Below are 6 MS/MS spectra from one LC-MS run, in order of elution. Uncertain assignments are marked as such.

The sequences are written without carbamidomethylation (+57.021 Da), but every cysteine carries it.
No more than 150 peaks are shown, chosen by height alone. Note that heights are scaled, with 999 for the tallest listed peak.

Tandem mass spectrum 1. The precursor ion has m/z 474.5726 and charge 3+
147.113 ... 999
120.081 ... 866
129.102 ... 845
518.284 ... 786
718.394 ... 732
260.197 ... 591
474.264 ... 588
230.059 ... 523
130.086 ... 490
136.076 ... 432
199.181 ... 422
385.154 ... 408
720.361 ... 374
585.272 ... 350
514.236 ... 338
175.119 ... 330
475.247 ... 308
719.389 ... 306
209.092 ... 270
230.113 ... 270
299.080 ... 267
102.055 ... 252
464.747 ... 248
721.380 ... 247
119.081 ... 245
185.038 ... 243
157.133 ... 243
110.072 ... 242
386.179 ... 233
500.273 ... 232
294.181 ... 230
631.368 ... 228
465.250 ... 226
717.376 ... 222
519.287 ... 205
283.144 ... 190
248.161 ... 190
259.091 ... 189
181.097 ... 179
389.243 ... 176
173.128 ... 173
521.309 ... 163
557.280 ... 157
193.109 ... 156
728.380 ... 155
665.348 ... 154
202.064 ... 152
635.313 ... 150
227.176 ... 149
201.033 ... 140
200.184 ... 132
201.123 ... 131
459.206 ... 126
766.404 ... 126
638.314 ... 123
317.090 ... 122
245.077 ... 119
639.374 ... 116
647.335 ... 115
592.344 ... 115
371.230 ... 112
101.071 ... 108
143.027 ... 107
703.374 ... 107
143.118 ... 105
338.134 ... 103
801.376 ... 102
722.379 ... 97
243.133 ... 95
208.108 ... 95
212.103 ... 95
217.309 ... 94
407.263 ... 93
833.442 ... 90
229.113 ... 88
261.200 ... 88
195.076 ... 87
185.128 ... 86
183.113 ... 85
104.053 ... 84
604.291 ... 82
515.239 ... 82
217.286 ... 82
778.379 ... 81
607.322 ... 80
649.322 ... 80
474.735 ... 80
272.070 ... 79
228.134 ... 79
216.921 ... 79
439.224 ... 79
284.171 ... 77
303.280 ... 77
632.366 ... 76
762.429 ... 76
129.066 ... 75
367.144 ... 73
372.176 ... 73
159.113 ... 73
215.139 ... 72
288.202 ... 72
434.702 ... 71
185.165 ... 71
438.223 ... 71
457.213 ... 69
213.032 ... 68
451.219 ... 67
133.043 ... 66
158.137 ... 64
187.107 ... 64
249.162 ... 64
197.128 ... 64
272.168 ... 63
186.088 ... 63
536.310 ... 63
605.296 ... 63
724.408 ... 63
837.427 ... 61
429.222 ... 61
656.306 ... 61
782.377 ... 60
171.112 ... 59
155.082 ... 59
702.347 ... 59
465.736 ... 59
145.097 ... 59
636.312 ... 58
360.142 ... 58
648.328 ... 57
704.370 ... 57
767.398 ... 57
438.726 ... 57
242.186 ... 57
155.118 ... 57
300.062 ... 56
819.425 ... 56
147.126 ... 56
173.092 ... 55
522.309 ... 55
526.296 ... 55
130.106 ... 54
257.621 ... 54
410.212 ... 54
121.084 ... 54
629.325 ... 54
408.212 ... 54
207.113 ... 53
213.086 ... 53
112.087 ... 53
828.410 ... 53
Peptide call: RDNAGAATEEFIK
Assignment confidence: 99%
Molecular formula: C60H96N18O22; Theoretical neutral mass: 1420.6947 Da; Termini: one end was not made by the enzyme
Fragment matches:
y1+: 147.113
y2+: 260.197
y3+: 407.263
y4+: 536.310
y5+: 665.348
y6+: 766.404
y7+: 837.427
b3+: 386.179
b4+: 457.213
b4++: 229.113
b5+: 514.236
b5++: 257.621
b6+: 585.272
b7+: 656.306
b12++: 638.314
y1-H2O+: 129.102
y1-NH3+: 130.086
y2-H2O+: 242.186
y5-H2O+: 647.335
y5-NH3+: 648.328
y7-H2O+: 819.425
y7-H2O++: 410.212
b9-H2O++: 434.702
a4+: 429.222
a6+: 557.280
int. TEE: 360.142
immonium E: 102.055
immonium R-NH3: 112.087
immonium F: 120.081
immonium F isotope: 121.084
y1-H2O+ isotope: 130.106
y2+ isotope: 261.200
b5+ isotope: 515.239

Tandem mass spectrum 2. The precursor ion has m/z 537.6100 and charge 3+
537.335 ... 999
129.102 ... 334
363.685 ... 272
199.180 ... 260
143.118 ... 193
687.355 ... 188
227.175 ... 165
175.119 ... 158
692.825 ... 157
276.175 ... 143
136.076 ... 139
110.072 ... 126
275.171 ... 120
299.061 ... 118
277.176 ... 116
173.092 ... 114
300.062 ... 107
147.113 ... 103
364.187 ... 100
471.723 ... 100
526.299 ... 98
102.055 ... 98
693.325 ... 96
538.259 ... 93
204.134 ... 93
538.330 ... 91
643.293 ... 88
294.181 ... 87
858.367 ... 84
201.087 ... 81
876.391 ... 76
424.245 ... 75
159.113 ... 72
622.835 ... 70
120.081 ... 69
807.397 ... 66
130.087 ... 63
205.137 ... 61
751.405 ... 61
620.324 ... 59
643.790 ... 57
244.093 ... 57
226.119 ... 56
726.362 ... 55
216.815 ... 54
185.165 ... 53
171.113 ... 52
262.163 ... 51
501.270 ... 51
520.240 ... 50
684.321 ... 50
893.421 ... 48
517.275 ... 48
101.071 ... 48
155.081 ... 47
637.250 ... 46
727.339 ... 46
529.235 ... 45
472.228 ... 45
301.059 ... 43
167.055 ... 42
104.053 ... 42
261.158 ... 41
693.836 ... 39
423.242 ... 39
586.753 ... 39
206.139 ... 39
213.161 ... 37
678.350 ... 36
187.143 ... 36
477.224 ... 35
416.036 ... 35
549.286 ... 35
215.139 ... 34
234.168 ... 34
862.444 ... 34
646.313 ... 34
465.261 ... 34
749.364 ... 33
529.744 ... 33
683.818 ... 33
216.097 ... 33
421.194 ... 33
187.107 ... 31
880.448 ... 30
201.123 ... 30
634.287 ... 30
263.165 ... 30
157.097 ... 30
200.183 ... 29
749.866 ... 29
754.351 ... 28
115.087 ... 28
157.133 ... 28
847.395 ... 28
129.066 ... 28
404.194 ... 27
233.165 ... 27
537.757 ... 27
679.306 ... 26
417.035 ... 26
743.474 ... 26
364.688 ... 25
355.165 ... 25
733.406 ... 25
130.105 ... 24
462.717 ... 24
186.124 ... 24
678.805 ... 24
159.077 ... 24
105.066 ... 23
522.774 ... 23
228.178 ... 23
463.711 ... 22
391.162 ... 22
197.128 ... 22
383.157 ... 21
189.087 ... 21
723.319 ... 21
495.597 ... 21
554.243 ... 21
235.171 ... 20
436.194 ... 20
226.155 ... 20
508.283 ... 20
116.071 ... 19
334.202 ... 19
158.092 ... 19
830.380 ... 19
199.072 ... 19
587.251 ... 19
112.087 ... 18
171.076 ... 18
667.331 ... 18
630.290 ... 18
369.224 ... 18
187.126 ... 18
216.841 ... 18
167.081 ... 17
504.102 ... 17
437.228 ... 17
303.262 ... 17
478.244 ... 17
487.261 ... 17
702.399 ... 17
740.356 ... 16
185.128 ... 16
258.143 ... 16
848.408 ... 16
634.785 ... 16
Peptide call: ILVLDDTN(+0.98)HERER
Assignment confidence: 99%
Molecular formula: C67H111N21O25; Theoretical neutral mass: 1609.8060 Da
Fragment matches:
y1+: 175.119
y5+: 726.362
y5++: 363.685
y6++: 421.194
y7++: 471.723
y8++: 529.235
y9++: 586.753
y10++: 643.293
y11++: 692.825
y12++: 749.364
b2+: 227.175
y1-NH3+: 158.092
y7-H2O++: 462.717
y10-H2O++: 634.287
y11-H2O++: 683.818
y11-NH3++: 684.321
y12-H2O++: 740.356
a2+: 199.180
immonium E: 102.055
immonium H: 110.072
immonium R-NH3: 112.087
a2+ isotope: 200.183
b2+ isotope: 228.178
y5++ isotope: 364.187
y5++ 2nd isotope: 364.688
y7++ isotope: 472.228
y9++ isotope: 587.251
y10-H2O++ isotope: 634.785
y10++ isotope: 643.790
y11++ isotope: 693.325
y12++ isotope: 749.866

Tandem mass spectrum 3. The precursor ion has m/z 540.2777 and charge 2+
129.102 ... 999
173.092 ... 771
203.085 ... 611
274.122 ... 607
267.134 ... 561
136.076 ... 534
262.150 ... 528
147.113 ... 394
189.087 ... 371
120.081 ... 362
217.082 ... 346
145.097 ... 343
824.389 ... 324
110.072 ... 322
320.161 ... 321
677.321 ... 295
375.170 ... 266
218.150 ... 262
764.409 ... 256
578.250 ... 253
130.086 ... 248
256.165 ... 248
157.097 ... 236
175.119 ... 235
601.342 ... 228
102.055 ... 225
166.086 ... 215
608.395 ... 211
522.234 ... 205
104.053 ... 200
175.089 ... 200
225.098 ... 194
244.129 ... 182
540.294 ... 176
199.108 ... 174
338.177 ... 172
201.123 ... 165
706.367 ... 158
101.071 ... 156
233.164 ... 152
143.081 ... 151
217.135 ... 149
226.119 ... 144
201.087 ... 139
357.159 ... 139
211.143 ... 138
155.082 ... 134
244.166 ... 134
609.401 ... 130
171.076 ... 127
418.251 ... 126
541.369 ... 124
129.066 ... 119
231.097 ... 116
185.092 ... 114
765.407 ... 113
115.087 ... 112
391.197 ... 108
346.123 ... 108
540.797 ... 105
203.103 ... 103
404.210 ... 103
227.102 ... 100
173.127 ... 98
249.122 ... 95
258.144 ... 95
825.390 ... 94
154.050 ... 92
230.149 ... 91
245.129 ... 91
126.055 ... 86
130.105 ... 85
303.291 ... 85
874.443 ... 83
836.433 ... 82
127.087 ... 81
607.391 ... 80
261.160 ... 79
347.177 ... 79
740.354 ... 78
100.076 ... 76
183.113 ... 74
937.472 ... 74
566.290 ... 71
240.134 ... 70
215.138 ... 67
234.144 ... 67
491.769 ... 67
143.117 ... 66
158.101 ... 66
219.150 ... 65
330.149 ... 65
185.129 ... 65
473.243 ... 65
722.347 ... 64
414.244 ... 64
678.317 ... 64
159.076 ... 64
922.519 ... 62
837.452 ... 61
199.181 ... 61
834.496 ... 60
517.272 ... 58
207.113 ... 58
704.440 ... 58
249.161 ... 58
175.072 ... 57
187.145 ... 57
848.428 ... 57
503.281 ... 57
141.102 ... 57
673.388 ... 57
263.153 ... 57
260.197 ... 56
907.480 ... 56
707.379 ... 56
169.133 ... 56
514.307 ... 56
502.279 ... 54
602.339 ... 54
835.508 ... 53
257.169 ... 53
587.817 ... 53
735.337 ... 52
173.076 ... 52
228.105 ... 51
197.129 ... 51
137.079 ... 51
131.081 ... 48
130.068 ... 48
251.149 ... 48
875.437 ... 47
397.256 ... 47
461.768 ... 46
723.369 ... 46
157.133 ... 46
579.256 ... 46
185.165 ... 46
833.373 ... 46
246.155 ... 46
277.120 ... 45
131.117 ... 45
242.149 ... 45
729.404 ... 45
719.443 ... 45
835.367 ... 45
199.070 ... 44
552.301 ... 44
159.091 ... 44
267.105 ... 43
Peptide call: AALFVSNN(+0.98)SR
Assignment confidence: 75%
Fragment matches:
y1+: 175.119
y2+: 262.150
y5+: 578.250
y6+: 677.321
y7+: 824.389
y8+: 937.472
b2+: 143.081
b3+: 256.165
a2+: 115.087
immonium F: 120.081
b3+ isotope: 257.169
y2+ isotope: 263.153
y5+ isotope: 579.256
y7+ isotope: 825.390

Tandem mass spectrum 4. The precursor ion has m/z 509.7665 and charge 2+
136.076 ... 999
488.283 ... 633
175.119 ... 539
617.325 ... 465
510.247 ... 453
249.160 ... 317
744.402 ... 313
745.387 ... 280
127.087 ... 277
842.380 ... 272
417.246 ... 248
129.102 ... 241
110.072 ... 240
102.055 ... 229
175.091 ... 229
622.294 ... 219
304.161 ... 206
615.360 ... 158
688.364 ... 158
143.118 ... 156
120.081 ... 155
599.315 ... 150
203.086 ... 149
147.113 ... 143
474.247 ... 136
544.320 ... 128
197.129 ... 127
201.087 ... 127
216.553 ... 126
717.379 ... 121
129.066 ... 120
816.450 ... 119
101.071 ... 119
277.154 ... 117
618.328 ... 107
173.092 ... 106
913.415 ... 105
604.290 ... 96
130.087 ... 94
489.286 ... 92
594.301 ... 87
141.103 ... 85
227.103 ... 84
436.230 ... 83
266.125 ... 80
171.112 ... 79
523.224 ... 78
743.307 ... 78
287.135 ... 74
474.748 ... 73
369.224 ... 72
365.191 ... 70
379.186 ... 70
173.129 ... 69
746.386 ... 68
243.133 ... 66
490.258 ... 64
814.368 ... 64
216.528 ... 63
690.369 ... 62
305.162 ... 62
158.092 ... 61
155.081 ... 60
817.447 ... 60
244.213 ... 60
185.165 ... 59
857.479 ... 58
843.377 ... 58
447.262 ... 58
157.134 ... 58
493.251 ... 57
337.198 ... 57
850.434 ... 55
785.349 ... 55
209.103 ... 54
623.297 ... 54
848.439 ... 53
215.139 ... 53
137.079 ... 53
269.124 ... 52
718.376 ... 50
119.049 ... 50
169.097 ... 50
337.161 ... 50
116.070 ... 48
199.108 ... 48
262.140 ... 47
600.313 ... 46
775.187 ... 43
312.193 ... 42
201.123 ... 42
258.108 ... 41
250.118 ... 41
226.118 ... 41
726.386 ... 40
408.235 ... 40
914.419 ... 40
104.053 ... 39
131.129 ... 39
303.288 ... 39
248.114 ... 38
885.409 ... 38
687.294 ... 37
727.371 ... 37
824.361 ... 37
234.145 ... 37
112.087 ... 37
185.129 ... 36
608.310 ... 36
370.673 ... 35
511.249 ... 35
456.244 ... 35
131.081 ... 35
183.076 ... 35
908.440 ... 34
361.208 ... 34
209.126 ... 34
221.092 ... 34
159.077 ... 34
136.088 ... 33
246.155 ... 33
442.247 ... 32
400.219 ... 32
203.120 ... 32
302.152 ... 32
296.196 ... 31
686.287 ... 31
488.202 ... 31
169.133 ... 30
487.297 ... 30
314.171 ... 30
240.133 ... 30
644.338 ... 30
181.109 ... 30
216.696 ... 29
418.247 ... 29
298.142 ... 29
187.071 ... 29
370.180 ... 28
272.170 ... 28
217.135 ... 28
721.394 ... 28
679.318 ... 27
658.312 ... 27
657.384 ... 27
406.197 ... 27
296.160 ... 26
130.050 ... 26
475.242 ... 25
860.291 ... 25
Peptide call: AMVLNEVDK
Assignment confidence: 90%
Molecular formula: C43H75N11O15S; Theoretical neutral mass: 1017.5165 Da; Termini: one end was not made by the enzyme
Fragment matches:
y1+: 147.113
y2+: 262.140
y3+: 361.208
y4+: 490.258
y5+: 604.290
y6+: 717.379
y7+: 816.450
y8++: 474.247
b2+: 203.086
b3+: 302.152
y1-H2O+: 129.102
y1-NH3+: 130.087
y7-NH3++: 400.219
a2+: 175.091
immonium E: 102.055
immonium M: 104.053
y8++ isotope: 474.748
y6+ isotope: 718.376
y7+ isotope: 817.447

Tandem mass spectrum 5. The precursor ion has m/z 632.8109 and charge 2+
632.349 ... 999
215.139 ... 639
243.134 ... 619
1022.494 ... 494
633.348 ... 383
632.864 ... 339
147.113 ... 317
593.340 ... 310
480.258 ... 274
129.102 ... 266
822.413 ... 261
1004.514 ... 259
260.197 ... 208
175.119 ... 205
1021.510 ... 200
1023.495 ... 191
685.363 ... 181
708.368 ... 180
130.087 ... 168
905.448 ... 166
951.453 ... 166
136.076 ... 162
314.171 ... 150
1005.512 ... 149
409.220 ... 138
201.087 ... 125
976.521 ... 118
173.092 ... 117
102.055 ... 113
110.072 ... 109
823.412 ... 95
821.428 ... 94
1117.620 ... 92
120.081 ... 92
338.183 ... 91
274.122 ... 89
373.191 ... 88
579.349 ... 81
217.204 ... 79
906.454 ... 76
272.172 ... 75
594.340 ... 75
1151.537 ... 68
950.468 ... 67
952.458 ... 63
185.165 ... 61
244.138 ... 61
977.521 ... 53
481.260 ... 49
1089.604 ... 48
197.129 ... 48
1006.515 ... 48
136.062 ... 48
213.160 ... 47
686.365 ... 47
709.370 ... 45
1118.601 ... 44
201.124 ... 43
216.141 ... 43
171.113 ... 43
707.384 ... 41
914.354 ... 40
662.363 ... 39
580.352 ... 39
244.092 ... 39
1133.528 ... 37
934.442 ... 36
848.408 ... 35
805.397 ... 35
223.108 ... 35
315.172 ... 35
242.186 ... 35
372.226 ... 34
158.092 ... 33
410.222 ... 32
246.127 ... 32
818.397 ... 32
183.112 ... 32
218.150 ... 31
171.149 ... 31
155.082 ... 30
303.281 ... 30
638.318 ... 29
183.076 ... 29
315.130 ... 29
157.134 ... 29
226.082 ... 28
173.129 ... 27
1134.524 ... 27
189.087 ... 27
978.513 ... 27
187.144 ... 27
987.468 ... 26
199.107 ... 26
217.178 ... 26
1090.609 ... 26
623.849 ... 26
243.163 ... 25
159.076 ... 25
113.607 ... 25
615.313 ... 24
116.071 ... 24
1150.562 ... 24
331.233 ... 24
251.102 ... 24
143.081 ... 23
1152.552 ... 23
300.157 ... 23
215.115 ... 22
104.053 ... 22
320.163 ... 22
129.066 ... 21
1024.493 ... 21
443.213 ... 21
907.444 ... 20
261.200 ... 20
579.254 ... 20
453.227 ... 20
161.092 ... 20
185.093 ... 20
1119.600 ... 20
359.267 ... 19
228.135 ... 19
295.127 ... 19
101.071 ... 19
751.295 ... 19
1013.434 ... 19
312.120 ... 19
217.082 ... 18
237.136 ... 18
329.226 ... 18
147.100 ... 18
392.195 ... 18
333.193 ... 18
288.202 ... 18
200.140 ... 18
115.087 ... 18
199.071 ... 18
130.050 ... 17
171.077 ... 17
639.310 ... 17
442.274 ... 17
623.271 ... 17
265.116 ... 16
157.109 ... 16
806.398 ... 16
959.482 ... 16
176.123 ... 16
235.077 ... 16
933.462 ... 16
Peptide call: LEAENN(+0.98)LAAYR
Assignment confidence: 90%
Other contenders: LEAEN(+0.98)NLAAYR, 5%
The fragments leave the site open.
Molecular formula: C54H85N15O20; Theoretical neutral mass: 1263.6095 Da
Fragment matches, taking the likeliest candidate:
y1+: 175.119
y2+: 338.183
y3+: 409.220
y4+: 480.258
y5+: 593.340
y6+: 708.368
y7+: 822.413
y8+: 951.453
y9+: 1022.494
y10+: 1151.537
b2+: 243.134
b3+: 314.171
b4+: 443.213
y1-H2O+: 157.109
y1-NH3+: 158.092
y3-NH3+: 392.195
y10-H2O+: 1133.528
a2+: 215.139
int. AA-CO: 115.087
int. AA: 143.081
int. EA-CO: 173.092
int. EA-H2O: 183.076
int. EA: 201.087
int. EN-H2O: 226.082
int. EN: 244.092
int. N(+0.98)LA: 300.157
int. AEN: 315.130
immonium E: 102.055
immonium Y: 136.076
y1+ isotope: 176.123
a2+ isotope: 216.141
b2+ isotope: 244.138
b3+ isotope: 315.172
y3+ isotope: 410.222
y4+ isotope: 481.260
y5+ isotope: 594.340
y6+ isotope: 709.370
y7+ isotope: 823.412
y8+ isotope: 952.458
y9+ isotope: 1023.495
y9+ 2nd isotope: 1024.493
y10-H2O+ isotope: 1134.524

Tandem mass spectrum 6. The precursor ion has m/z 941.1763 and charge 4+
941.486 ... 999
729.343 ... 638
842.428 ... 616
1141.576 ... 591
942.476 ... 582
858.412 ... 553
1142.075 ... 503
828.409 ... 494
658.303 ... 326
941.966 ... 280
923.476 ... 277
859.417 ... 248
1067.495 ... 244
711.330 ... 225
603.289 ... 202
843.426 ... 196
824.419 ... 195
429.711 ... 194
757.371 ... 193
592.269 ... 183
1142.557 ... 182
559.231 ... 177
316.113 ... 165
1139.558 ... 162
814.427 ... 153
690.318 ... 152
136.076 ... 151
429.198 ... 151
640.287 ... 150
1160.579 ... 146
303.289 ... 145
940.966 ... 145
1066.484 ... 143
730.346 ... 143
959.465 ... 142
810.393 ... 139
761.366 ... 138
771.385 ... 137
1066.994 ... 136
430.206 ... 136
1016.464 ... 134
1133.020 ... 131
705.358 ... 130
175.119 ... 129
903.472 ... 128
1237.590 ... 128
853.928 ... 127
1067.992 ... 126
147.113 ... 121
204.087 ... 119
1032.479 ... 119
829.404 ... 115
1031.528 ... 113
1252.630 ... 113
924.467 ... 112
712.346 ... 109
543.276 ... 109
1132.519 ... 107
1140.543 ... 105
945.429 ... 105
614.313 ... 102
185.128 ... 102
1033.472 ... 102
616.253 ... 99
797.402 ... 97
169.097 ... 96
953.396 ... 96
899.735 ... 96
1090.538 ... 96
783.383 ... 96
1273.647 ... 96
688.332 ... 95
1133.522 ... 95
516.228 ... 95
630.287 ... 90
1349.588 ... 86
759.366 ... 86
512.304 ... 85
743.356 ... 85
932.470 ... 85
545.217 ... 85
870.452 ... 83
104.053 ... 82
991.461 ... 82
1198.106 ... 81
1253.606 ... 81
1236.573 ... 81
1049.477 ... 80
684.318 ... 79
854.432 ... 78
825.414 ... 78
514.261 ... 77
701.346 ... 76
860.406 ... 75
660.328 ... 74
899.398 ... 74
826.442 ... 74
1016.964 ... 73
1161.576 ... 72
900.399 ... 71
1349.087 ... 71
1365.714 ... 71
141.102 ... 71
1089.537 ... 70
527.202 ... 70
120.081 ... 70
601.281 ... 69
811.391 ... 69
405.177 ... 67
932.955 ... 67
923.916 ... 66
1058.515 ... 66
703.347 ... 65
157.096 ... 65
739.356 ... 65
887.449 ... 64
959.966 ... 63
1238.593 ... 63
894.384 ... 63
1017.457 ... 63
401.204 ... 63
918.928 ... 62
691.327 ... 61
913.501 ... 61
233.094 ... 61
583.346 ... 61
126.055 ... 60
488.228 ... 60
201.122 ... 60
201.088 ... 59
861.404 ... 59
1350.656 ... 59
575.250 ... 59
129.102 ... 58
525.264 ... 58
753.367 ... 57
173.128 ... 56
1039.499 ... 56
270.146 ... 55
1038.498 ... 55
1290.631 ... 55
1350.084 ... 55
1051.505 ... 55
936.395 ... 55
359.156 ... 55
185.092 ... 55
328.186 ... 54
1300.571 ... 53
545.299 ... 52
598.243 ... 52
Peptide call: LSDSSFMANLPN(+0.98)GYMTDLQRPDSSTSSPASPAMER
Assignment confidence: 85%
Molecular formula: C156H245N43O59S3; Theoretical neutral mass: 3760.6655 Da
Fragment matches:
y1+: 175.119
y5+: 603.289
y6+: 690.318
y7+: 761.366
y8+: 858.412
y8++: 429.711
y9+: 945.429
y10+: 1032.479
y19++: 1016.464
y21++: 1132.519
y25+++: 899.398
b2+: 201.122
b9+: 953.396
b10+: 1066.484
y4-H2O+: 488.228
y7-H2O+: 743.356
b10-NH3+: 1049.477
a2+: 173.128
immonium M: 104.053
immonium F: 120.081
immonium Y: 136.076
y6+ isotope: 691.327
y8+ isotope: 859.417
y25+++ isotope: 899.735
y19++ isotope: 1016.964
y19++ 2nd isotope: 1017.457
y21++ isotope: 1133.020
y21++ 2nd isotope: 1133.522

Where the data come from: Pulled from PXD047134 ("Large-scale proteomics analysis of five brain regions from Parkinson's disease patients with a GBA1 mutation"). Species sampled: Homo sapiens. Sample details: material: brain tissue; clinical group: control. Proteins were cut into peptides with trypsin. Spectra were acquired by HCD fragmentation; the instrument was Q Exactive HF.